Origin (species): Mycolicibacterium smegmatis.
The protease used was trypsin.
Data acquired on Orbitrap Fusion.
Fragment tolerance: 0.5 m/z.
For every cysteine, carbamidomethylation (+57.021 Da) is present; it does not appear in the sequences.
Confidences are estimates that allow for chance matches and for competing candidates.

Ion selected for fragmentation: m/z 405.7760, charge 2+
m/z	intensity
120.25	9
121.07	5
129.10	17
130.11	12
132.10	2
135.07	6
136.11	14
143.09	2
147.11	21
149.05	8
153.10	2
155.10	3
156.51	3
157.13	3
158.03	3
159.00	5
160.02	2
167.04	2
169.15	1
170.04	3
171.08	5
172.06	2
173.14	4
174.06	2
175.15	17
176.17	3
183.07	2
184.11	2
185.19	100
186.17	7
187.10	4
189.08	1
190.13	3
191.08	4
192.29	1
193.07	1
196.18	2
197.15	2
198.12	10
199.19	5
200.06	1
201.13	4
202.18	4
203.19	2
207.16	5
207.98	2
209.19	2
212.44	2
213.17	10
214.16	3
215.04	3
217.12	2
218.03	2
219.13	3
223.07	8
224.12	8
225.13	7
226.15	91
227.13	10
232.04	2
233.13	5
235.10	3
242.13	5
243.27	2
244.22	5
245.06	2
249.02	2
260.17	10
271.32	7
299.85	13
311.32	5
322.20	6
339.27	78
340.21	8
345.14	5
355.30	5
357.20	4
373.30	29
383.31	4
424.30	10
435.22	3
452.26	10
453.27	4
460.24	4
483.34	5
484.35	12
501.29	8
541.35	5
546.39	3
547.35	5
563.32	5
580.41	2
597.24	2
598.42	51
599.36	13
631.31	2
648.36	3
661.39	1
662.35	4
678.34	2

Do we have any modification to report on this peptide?
No, nothing to report.

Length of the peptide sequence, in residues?
7 residues.

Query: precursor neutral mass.
The value is 809.537 Da, the product of (m/z − 1.00728) and 2.

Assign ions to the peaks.
129.10 is y1-H2O+ | 147.11 is y1+ | 185.19 is a2+ | 213.17 is b2+ | 260.17 is y2+ | 299.85 is y5++ | 355.30 is y3-H2O+ | 373.30 is y3+ | 484.35 is y4-NH3+ | 501.29 is y4+ | 598.42 is y5+ | 599.36 is y5+ M+1

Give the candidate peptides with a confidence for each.
* VIPQLLK - near certain

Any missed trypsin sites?
No missed sites.